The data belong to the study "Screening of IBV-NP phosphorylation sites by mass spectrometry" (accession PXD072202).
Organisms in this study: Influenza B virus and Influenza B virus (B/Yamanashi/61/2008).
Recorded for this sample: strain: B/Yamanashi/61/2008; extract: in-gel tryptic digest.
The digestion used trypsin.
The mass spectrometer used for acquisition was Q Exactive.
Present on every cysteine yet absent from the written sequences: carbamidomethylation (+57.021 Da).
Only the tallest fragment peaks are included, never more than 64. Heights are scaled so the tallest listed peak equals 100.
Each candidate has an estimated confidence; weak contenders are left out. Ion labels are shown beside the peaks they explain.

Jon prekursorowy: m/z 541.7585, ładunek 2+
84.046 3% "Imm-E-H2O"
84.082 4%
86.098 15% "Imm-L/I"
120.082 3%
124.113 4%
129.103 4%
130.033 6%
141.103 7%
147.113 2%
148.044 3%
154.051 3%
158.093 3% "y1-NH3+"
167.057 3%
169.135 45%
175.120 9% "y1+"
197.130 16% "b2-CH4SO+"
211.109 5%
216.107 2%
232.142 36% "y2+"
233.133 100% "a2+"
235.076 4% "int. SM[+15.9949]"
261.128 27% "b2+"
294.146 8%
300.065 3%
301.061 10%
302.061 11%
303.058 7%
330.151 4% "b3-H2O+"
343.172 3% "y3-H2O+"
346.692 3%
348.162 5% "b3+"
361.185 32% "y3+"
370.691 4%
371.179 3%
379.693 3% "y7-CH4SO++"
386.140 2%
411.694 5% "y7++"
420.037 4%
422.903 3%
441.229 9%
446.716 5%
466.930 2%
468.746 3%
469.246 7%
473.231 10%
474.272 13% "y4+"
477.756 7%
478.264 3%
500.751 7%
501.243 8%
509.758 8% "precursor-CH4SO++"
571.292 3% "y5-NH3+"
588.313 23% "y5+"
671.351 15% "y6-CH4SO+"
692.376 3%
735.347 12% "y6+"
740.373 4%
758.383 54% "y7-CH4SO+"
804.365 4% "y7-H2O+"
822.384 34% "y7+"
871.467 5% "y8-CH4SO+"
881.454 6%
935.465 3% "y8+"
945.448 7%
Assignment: M[+15.9949]LSM[+15.9949]NIEGR
Assignment confidence: very strong
Could also be: none found
PTMs: oxidation on M1 and oxidation on M4; Theoretical neutral mass: 1081.4896 Da; Precursor error: +11.8 ppm; Share of listed intensity explained: 65%; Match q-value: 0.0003; Observed mass: 1081.502 Da; Residues whose order the peaks leave open: none